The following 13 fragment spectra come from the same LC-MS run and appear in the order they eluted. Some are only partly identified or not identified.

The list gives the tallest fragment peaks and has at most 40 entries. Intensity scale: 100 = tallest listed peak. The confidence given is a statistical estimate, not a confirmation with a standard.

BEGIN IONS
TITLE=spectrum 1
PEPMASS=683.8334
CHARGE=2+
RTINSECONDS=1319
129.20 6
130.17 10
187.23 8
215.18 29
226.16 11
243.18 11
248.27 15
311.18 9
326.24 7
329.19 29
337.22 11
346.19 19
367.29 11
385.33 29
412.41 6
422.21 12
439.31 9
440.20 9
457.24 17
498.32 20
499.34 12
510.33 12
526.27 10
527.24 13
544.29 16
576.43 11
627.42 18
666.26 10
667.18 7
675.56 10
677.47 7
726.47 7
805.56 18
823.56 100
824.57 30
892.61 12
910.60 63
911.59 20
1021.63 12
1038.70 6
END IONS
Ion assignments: 248.27: y2 | 385.33: y3 | 498.32: y4 | 627.42: y5 | 726.47: y6 | 823.56: y7 | 412.41: y7^2+ | 910.60: y8 | 1038.70: y9 | 215.18: b2 | 329.19: b3 | 457.24: b4 | 544.29: b5 | 129.20: y1-H2O | 130.17: y1-NH3 | 367.29: y3-H2O | 805.56: y7-H2O | 892.61: y8-H2O | 1021.63: y9-NH3 | 311.18: b3-H2O | 439.31: b4-H2O | 440.20: b4-NH3 | 526.27: b5-H2O | 527.24: b5-NH3 | 187.23: a2 | 824.57: y7 M+1 | 911.59: y8 M+1
Potential peptides:
  [+27.9949]-GENQSPVELHTK [likely, 80%]
  something unlisted [unlikely, 20%]

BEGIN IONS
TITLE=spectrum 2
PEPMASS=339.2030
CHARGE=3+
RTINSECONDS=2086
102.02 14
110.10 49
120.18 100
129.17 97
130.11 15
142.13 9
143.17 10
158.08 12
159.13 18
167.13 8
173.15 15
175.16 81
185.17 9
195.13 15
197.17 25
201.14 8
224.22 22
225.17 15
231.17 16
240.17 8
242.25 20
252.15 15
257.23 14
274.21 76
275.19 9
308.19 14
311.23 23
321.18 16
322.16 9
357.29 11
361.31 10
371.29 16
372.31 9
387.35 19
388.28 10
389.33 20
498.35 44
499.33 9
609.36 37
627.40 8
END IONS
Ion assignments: 175.16: y1 | 274.21: y2 | 387.35: y3 | 498.35: y4 | 627.40: y5 | 242.25: b2 | 389.33: b3 | 195.13: b3^2+ | 257.23: y2-NH3 | 240.17: y4-H2O^2+ | 224.22: b2-H2O | 371.29: b3-H2O | 361.31: a3 | 120.18: F immonium | 499.33: y4 M+1
Potential peptides:
  KLFEE[-18.0106]LVR [likely, 65%]
  KLFE[-18.0106]ELVR [unlikely, 20%]
Positional isomers that this scan does not fully resolve.

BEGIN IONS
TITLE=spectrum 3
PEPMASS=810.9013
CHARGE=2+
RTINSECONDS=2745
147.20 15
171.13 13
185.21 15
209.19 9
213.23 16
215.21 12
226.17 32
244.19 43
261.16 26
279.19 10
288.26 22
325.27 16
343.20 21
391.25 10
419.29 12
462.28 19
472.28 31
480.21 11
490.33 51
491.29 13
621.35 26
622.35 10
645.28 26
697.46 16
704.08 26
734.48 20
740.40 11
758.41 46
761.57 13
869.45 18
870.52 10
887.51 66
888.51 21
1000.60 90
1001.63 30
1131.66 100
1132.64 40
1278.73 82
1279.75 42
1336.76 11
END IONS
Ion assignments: 147.20: y1 | 261.16: y2 | 491.29: y4 | 645.28: y6 | 758.41: y7 | 887.51: y8 | 1000.60: y9 | 1131.66: y10 | 1278.73: y11 | 704.08: y12^2+ | 761.57: y13^2+ | 215.21: b2 | 343.20: b3 | 490.33: b4 | 621.35: b5 | 734.48: b6 | 244.19: y2-NH3 | 740.40: y7-H2O | 869.45: y8-H2O | 325.27: b3-H2O | 472.28: b4-H2O | 462.28: a4 | 622.35: b5 M+1 | 870.52: y8-H2O M+1 | 888.51: y8 M+1 | 1001.63: y9 M+1 | 1132.64: y10 M+1 | 1279.75: y11 M+1
Potential peptides:
  VDKFMIELD[-18.0106]GTENK [likely, 75%]
  VDKFMIELDGT[-18.0106]ENK [unlikely, 10%]
  VDKFMIELDGTE[-18.0106]NK [unlikely, 5%]
Positional isomers that this scan does not fully resolve.

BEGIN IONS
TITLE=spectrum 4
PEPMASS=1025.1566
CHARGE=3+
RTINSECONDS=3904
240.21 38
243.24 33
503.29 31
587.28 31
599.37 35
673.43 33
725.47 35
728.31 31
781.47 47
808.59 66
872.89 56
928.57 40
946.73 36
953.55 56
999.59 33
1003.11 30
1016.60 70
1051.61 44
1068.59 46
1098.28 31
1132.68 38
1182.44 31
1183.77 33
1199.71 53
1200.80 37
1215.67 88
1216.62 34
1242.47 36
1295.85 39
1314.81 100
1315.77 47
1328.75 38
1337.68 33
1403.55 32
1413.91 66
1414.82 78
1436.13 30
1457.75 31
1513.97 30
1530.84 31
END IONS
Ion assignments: 599.37: y5 | 728.31: y6 | 928.57: y8 | 999.59: y9 | 1199.71: y11 | 1328.75: y12 | 1457.75: y13 | 808.59: b14^2+ | 872.89: b15^2+ | 240.21: b2-NH3 | 1414.82: b12-NH3 | 1200.80: y11 M+1
Potential peptides:
  KQLEAEKM[+15.9949]ELQSALEEAEASLEHEEGK as its M+1 isotope [possible, 60%]
  KQLEAEKM[+15.9949]ELQ[+0.9840]SALEEAEASLEHEEGK [unlikely, 25%]
  something unlisted [unlikely, 15%]
The 1 Da shift has two readings: isotope or deamidation.

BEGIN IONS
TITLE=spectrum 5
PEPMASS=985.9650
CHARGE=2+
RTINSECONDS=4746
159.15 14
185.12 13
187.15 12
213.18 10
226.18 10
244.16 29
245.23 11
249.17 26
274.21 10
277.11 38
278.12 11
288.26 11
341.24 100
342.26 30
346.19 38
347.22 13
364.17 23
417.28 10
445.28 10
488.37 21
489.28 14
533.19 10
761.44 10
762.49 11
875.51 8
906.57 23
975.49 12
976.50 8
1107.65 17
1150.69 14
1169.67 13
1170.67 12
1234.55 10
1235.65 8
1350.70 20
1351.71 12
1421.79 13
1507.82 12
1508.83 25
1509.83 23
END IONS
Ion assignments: none made
Potential peptides: none found

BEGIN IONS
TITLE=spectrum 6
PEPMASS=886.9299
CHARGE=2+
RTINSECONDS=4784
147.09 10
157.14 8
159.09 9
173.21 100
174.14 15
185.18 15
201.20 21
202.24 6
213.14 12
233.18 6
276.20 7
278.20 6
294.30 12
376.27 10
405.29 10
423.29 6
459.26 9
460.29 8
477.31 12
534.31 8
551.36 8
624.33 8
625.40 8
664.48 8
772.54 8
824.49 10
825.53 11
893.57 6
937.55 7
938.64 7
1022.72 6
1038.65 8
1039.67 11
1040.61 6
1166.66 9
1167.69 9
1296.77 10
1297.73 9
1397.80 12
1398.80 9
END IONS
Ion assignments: 147.09: y1 | 278.20: y2 | 624.33: y5 | 824.49: y7 | 937.55: y8 | 1038.65: y9 | 1167.69: y10 | 1296.77: y11 | 1397.80: y12 | 213.14: b2 | 376.27: b3 | 459.26: b4-H2O | 185.18: a2 | 477.31: b4 or y4 | 1297.73: y11 M+1 | 1398.80: y12 M+1
Potential peptides:
  DPYTEQ[+0.9840]TISLFQAMK [possible, 55%]
  DPYTEQTISLFQAMK as its M+1 isotope [unlikely, 35%]
The 1 Da shift has two readings: isotope or deamidation.

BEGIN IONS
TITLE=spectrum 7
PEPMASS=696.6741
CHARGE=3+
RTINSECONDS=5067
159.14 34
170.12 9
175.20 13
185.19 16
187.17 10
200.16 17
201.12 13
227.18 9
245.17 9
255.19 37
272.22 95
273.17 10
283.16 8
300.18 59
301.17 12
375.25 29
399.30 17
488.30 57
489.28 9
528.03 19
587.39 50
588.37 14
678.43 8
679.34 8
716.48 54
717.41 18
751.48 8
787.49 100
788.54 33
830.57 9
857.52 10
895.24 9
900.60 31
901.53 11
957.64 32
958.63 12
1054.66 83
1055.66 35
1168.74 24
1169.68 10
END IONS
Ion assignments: 175.20: y1 | 375.25: y3 | 488.30: y4 | 587.39: y5 | 716.48: y6 | 787.49: y7 | 900.60: y8 | 1054.66: y10 | 528.03: y10^2+ | 1168.74: y11 | 895.24: y14^2+ | 300.18: b2 | 399.30: b3 | 200.16: b3^2+ | 751.48: b11^2+ | 857.52: b13^2+ | 283.16: b2-NH3 | 272.22: a2 | 957.64: y9 or b15^2+ | 159.14: W immonium | 489.28: y4 M+1 | 588.37: y5 M+1 | 717.41: y6 M+1 | 788.54: y7 M+1 | 901.53: y8 M+1 | 1055.66: y10 M+1 | 1169.68: y11 M+1
Potential peptides:
  WLVLC[+305.0682]NPGLAEVIAER [probable, 90%]

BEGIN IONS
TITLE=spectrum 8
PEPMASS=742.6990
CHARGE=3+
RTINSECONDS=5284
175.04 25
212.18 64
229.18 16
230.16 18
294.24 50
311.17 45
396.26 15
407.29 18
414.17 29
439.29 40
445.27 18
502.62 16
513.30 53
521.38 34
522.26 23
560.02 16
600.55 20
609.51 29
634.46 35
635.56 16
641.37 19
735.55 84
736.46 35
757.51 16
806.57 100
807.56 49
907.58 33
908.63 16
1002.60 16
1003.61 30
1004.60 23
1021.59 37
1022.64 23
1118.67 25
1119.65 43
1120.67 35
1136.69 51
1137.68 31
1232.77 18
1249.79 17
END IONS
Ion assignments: 294.24: y2 | 407.29: y3 | 521.38: y4 | 634.46: y5 | 735.55: y6 | 806.57: y7 | 907.58: y8 | 1021.59: y9 | 1136.69: y10 | 1249.79: y11 | 414.17: b4 | 513.30: b5 | 1118.67: y10-H2O | 560.02: y10-H2O^2+ | 396.26: b4-H2O | 175.04: a2 | 1003.61: y9-H2O or y18-H2O^2+ | 635.56: y5 M+1 | 736.46: y6 M+1 | 807.56: y7 M+1 | 908.63: y8 M+1 | 1022.64: y9 M+1 | 1137.68: y10 M+1
Potential peptides:
  DSPNVQ[+0.9840]TSFLDNTATLNIFK [possible, 50%]
  DSPNVQTSFLDNTATLNIFK as its M+1 isotope [unlikely, 25%]
  DSPNVQTSFLDN[+0.9840]TATLNIFK [unlikely, 5%]
  something unlisted [unlikely, 20%]

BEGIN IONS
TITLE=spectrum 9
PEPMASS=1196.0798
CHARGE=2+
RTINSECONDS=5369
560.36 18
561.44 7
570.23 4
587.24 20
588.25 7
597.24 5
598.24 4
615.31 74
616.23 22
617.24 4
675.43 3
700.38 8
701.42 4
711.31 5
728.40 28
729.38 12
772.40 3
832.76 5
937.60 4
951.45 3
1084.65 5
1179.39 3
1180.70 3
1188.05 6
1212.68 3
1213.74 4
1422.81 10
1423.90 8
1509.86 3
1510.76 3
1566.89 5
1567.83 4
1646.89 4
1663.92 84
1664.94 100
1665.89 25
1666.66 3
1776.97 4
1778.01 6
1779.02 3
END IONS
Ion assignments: 560.36: y5 | 675.43: y6 | 937.60: y8 | 1084.65: y9 | 1212.68: y10 | 1422.81: y12 | 1509.86: y13 | 1566.89: y14 | 1663.92: y15 | 832.76: y15^2+ | 1776.97: y16 | 615.31: b5 | 728.40: b6 | 1646.89: y15-NH3 | 597.24: b5-H2O | 711.31: b6-NH3 | 951.45: b9-H2O | 587.24: a5 | 700.38: a6 | 561.44: y5 M+1 | 616.23: b5 M+1 | 729.38: b6 M+1 | 1423.90: y12 M+1 | 1510.76: y13 M+1 | 1567.83: y14 M+1 | 1664.94: y15 M+1
Potential peptides:
  [+27.9949]-YDGNHIPGSPLQFYVDAINSR [probable, 85%]
  something unlisted [unlikely, 15%]

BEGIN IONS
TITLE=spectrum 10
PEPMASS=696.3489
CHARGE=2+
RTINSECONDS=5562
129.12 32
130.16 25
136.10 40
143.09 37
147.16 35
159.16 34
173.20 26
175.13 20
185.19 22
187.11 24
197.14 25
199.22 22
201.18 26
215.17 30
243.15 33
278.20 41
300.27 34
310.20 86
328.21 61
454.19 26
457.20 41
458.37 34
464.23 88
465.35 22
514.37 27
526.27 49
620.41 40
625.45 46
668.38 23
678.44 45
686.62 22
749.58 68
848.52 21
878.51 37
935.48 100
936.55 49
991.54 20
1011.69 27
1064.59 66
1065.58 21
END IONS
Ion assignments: 147.16: y1 | 278.20: y2 | 464.23: y3 | 620.41: y5 | 749.58: y6 | 848.52: y7 | 935.48: y8 | 1064.59: y9 | 215.17: b2 | 328.21: b3 | 457.20: b4 | 129.12: y1-H2O | 197.14: b2-H2O | 310.20: b3-H2O | 526.27: b5-H2O | 187.11: a2 | 300.27: a3 | 159.16: W immonium | 465.35: y3 M+1 | 936.55: y8 M+1 | 1065.58: y9 M+1
Potential peptides:
  [+27.9949]-VSLESVEGVWMK [probable, 90%]

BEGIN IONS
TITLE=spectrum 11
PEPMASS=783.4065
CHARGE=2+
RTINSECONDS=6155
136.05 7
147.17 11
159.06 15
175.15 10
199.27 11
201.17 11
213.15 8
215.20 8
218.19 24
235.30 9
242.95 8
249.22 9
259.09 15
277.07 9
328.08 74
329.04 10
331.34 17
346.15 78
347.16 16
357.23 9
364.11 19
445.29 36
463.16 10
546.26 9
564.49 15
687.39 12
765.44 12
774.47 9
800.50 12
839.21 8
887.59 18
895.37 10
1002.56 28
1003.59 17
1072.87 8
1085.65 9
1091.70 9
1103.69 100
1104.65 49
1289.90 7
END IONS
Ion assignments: 147.17: y1 | 218.19: y2 | 331.34: y3 | 687.39: y6 | 800.50: y7 | 887.59: y8 | 1002.56: y9 | 1103.69: y10 | 1289.90: y12 | 277.07: b2 | 364.11: b3 | 463.16: b4 | 564.49: b5 | 201.17: y2-NH3 | 1085.65: y10-H2O | 259.09: b2-H2O | 346.15: b3-H2O | 445.29: b4-H2O | 546.26: b5-H2O | 249.22: a2 | 774.47: parent-H2O^2+ | 1003.59: y9 M+1 | 1104.65: y10 M+1
Potential peptides:
  [+27.9949]-FTSVTDSLEQVLAK [probable, 85%]
  something unlisted [unlikely, 15%]

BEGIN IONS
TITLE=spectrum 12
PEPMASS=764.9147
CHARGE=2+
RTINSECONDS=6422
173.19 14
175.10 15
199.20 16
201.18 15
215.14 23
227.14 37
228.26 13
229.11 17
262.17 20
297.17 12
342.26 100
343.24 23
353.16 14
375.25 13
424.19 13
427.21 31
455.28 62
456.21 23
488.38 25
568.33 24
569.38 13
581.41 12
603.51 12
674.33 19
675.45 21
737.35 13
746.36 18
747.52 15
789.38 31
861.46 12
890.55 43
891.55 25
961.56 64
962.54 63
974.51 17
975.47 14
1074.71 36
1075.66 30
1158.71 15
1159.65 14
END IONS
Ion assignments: 175.10: y1 | 262.17: y2 | 375.25: y3 | 488.38: y4 | 603.51: y5 | 674.33: y6 | 789.38: y7 | 890.55: y8 | 961.56: y9 | 1074.71: y10 | 227.14: b2 | 342.26: b3 | 455.28: b4 | 568.33: b5 | 199.20: a2 | 427.21: a4 | 456.21: b4 M+1 | 891.55: y8 M+1 | 1075.66: y10 M+1
Potential peptides:
  [+27.9949]-VVDLLATDADIISR [probable, 85%]
  something unlisted [unlikely, 15%]

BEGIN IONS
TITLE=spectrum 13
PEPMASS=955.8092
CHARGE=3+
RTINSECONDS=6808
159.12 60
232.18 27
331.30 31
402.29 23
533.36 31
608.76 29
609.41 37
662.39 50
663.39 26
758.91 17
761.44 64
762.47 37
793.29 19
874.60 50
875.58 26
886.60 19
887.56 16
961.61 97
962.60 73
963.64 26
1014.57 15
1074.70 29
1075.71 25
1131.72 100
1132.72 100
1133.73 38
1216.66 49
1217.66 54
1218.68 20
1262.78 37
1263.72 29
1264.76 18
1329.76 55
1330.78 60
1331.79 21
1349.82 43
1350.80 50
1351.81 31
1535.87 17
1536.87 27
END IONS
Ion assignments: 232.18: y2 | 331.30: y3 | 402.29: y4 | 533.36: y5 | 662.39: y6 | 761.44: y7 | 874.60: y8 | 961.61: y9 | 1074.70: y10 | 1131.72: y11 | 1262.78: y12 | 1349.82: y13 | 1535.87: y14 | 886.60: b8 | 1014.57: b9 | 1216.66: b11 | 608.76: b11^2+ | 1329.76: b12 | 793.29: b14-H2O^2+ or b14-NH3^2+ | 159.12: W immonium | 663.39: y6 M+1 | 762.47: y7 M+1 | 875.58: y8 M+1 | 962.60: y9 M+1 | 1075.71: y10 M+1 | 1263.72: y12 M+1
Potential peptides:
  LQGTHYSVQSDIWSMGLSLVEMAVGR as its M+1 isotope [probable, 90%]

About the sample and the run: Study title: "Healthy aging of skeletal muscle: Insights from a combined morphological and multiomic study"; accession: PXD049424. Taxonomy: Homo sapiens. Sample conditions: material: skeletal muscle biopsy; clinical group: healthy (no neuromuscular disorder); extract: whole tissue protein lysate, tryptic digest. Digestion was done with trypsin. Fragmentation was carried out by HCD, with Orbitrap Fusion Lumos as the instrument. Fragment m/z values are accurate only to about 0.5.